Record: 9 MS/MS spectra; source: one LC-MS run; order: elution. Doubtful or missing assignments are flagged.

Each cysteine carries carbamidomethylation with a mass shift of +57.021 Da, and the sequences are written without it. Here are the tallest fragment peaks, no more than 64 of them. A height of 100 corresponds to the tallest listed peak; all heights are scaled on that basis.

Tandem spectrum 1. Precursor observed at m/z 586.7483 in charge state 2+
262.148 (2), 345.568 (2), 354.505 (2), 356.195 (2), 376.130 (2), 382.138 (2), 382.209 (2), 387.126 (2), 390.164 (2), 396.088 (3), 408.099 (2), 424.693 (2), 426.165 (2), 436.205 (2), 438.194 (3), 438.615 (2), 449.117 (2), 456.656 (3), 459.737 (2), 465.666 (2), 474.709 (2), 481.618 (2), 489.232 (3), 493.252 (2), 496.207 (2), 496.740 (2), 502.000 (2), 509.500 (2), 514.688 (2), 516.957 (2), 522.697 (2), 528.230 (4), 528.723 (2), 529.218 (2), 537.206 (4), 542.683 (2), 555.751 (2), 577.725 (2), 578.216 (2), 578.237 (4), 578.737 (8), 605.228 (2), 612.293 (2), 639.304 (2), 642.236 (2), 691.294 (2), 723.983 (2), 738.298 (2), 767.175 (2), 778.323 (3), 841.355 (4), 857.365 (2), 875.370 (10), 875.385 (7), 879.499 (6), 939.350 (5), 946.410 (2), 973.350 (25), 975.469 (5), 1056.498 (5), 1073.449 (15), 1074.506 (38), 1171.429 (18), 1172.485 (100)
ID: KAPSAS[+79.9663]DSDSK
Est. probability: 55%
Next best: KAPS[+79.9663]ASDSDSK (35%)
Positional isomers that this scan does not fully resolve.
Interpreted peaks, taking the likeliest candidate: 436.21 (y4) | 438.19 (y9-H3PO4 2+) | 522.70 (y10 2+) | 578.24 (precursor-NH3 2+) | 605.23 (b6-NH3) | 639.30 (b7-H3PO4) | 691.29 (y7-H3PO4) | 778.32 (y8-H3PO4) | 841.36 (b9-H3PO4) | 875.37 (y9-H3PO4) | 939.35 (b9) | 946.41 (y10-H3PO4) | 973.35 (y9) | 1172.49 (precursor)

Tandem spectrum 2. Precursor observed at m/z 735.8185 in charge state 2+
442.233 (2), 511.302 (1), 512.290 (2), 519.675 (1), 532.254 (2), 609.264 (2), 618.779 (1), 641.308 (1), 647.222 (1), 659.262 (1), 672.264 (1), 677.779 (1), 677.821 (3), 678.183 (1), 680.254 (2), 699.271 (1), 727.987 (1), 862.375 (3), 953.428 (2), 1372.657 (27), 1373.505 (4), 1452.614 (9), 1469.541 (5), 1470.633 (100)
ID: ESTEASKEPS[+79.9663]PTK
Est. probability: 50%
Next best: ESTEASKEPSPT[+79.9663]K (10%)
Positional isomers that this scan does not fully resolve.
Interpreted peaks, taking the likeliest candidate: 609.26 (y5) | 618.78 (y11-H2O 2+) | 862.38 (b8) | 953.43 (y8) | 1470.63 (precursor)

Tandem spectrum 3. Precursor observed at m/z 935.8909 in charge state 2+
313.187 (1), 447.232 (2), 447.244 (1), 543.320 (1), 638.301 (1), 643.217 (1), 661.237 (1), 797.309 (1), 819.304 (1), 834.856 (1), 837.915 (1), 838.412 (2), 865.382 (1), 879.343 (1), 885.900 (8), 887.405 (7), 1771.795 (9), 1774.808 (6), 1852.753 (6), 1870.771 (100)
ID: RY[+79.9663]SSSGTPSSAS[+79.9663]PALSR
Est. probability: 20%
Next best: RY[+79.9663]SSSGTPS[+79.9663]SASPALSR (5%); RY[+79.9663]SSSGTPSS[+79.9663]ASPALSR (5%); RYS[+79.9663]SSGTPSSAS[+79.9663]PALSR (5%)
Positional isomers that this scan does not fully resolve.
Interpreted peaks, taking the likeliest candidate: 543.32 (y5) | 643.22 (b5-H2O) | 661.24 (b5) | 819.30 (b7) | 1870.77 (precursor)

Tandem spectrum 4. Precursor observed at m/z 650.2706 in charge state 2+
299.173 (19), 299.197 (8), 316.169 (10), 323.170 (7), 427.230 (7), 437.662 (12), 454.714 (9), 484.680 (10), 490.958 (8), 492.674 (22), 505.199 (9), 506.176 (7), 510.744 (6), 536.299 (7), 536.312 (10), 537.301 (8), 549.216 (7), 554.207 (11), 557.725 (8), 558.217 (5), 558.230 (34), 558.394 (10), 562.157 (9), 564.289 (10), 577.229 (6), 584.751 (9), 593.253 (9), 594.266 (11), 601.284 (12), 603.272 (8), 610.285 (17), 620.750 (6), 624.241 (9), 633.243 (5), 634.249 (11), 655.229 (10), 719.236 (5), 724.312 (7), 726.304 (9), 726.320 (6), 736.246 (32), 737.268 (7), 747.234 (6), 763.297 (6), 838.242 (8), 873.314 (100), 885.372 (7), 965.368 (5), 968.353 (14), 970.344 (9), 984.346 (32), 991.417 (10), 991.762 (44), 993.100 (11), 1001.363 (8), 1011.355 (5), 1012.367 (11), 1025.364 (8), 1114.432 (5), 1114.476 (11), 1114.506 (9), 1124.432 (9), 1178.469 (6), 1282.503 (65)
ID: NALQHCY[+79.9663]WK
Est. probability: 99%
Next best: none
Calculated monoisotopic mass: 1298.5267 Da | Bonds covered: 7 of 8 | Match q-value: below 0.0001 | Order not fixed by the main ion series: Y7-W8
Interpreted peaks: 299.17 (b3) | 316.17 (y2-NH3) | 427.23 (b4) | 492.67 (y6-NH3 2+) | 549.22 (y7-NH3 2+) | 557.73 (y7 2+) | 564.29 (b5) | 577.23 (b8 2+) | 593.25 (y8 2+) | 601.28 (precursor-H3PO4 2+) | 719.24 (y4-NH3) | 724.31 (b6) | 736.25 (y4) | 873.31 (y5) | 984.35 (y6-NH3) | 1001.36 (y6) | 1114.48 (y7)

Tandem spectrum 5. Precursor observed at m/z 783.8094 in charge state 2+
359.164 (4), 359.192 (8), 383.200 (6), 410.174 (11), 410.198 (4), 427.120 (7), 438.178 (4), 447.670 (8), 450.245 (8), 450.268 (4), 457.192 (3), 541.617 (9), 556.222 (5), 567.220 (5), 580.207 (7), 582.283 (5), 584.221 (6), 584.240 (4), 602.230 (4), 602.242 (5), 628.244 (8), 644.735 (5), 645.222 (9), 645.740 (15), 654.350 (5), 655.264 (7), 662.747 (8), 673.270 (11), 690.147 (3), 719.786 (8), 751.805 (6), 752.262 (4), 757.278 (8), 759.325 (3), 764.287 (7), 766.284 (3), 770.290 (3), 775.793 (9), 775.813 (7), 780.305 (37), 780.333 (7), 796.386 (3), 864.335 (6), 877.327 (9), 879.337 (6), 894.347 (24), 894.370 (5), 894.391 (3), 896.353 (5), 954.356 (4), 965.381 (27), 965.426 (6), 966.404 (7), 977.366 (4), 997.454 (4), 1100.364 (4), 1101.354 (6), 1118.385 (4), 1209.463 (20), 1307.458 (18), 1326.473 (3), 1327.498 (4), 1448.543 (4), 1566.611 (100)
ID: EIDDEANSY[+79.9663]FQR
Est. probability: 99%
Next best: none
Calculated monoisotopic mass: 1565.6035 Da | Bonds covered: 6 of 11 | Order not fixed by the main ion series: E1-I2, D4-E5, S8-Y9, F10-R12
Interpreted peaks: 447.67 (y6 2+) | 450.25 (y3) | 584.22 (b5-H2O) | 602.23 (b5) | 655.26 (b6-H2O) | 662.75 (y10 2+) | 673.27 (b6) | 770.29 (b7-NH3) | 780.31 (y5) | 877.33 (y6-NH3) | 894.35 (y6) | 965.38 (y7) | 1100.36 (b9-NH3) | 1209.46 (y9) | 1307.46 (y10-NH3) | 1566.61 (precursor)

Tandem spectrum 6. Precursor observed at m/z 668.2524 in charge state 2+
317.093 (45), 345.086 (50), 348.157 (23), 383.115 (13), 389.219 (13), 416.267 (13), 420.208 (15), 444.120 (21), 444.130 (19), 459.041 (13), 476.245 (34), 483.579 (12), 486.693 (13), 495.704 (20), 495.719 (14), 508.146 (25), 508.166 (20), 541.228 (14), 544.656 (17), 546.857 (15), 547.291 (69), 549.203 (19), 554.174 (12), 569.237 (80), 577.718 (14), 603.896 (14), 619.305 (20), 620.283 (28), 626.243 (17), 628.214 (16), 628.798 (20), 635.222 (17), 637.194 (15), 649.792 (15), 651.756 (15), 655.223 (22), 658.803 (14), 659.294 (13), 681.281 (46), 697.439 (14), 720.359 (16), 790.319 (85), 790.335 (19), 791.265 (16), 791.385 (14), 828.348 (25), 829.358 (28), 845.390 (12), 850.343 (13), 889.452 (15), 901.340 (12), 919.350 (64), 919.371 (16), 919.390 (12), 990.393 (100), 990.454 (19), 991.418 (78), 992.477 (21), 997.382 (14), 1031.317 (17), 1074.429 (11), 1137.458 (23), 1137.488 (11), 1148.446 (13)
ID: TY[+79.9663]YFCTDTGK
Est. probability: 99%
Next best: none
Calculated monoisotopic mass: 1334.4890 Da | Bonds covered: 5 of 9 | Order not fixed by the main ion series: T1-Y2, C5-T6, T8-K10
Interpreted peaks: 317.09 (a2) | 345.09 (b2) | 420.21 (y4) | 508.15 (b3) | 637.19 (b4-H2O) | 655.22 (b4) | 681.28 (y6) | 828.35 (y7) | 991.42 (y8) | 1031.32 (b7)

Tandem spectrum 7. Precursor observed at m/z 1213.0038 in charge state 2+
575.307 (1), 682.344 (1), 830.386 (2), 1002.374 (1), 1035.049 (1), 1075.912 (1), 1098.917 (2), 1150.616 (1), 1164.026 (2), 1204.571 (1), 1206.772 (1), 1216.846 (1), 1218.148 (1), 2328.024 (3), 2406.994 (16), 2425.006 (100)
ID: EMEHNTVCAAGTS[+79.9663]PVGEIGEEK
Est. probability: 45%
Next best: EMEHNTVCAAGT[+79.9663]SPVGEIGEEK (10%); EMEHNT[+79.9663]VCAAGTSPVGEIGEEK (5%)
Positional isomers that this scan does not fully resolve.
Interpreted peaks, taking the likeliest candidate: 575.31 (y5) | 1164.03 (precursor-H3PO4 2+) | 2425.01 (precursor)

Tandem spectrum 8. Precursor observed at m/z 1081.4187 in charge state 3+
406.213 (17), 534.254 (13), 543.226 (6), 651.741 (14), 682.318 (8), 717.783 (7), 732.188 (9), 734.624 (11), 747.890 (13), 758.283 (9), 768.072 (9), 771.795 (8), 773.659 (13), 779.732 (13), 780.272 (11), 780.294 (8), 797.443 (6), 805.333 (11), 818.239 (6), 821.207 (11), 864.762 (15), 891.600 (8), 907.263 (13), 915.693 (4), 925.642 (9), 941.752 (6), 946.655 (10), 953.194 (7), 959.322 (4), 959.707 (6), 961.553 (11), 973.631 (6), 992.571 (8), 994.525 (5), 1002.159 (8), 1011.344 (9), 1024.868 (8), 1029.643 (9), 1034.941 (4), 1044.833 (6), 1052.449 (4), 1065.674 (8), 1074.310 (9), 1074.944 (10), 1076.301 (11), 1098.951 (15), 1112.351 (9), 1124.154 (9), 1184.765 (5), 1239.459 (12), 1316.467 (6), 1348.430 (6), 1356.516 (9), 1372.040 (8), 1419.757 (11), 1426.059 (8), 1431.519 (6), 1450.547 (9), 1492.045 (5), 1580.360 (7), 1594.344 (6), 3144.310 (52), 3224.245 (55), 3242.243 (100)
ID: STGVSFWTQDSDENEQEQQS[+79.9663]DTEEGSNK
Est. probability: 35%
Next best: STGVSFWTQDSDENEQEQQSDT[+79.9663]EEGSNK (25%)
Positional isomers that this scan does not fully resolve.
Interpreted peaks, taking the likeliest candidate: 534.25 (y5) | 651.74 (y11 2+) | 771.80 (y13-NH3 2+) | 780.29 (y13 2+) | 1239.46 (y21 2+) | 1431.52 (y12) | 3242.24 (precursor)

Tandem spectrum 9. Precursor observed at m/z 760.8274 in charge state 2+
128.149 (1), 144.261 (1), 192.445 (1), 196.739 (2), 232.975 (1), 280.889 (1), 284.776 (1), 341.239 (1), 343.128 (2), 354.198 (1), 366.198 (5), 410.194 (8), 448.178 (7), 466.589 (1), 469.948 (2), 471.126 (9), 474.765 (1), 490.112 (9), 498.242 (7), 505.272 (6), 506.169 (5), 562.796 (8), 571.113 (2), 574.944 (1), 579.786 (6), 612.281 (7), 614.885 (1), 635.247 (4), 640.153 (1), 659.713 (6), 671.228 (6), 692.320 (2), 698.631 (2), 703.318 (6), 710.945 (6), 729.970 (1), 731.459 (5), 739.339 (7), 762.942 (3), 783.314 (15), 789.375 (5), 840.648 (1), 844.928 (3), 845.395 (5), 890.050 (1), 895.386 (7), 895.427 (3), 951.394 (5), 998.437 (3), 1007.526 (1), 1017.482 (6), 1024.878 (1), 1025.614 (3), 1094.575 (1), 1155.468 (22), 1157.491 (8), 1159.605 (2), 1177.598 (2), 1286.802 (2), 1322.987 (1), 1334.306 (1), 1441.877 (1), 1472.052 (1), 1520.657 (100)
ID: DHIMEIFSTY[+79.9663]GK
Est. probability: 90%
Next best: none
Calculated monoisotopic mass: 1519.6418 Da | Bonds covered: 5 of 11 | Order not fixed by the main ion series: H2-I3, M4-E5, S8-K12
Interpreted peaks: 635.25 (y5) | 703.32 (y11 2+) | 739.34 (b6) | 895.39 (y7) | 1155.47 (y9)

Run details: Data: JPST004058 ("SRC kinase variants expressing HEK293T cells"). The sample originates from Homo sapiens. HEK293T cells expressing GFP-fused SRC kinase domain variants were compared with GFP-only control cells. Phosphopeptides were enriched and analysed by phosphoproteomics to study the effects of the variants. Sample conditions: strain: HEK293T; material: cell lysate; extract: TiO2 phosphopeptide enrichment. Enzyme used for proteolysis: trypsin.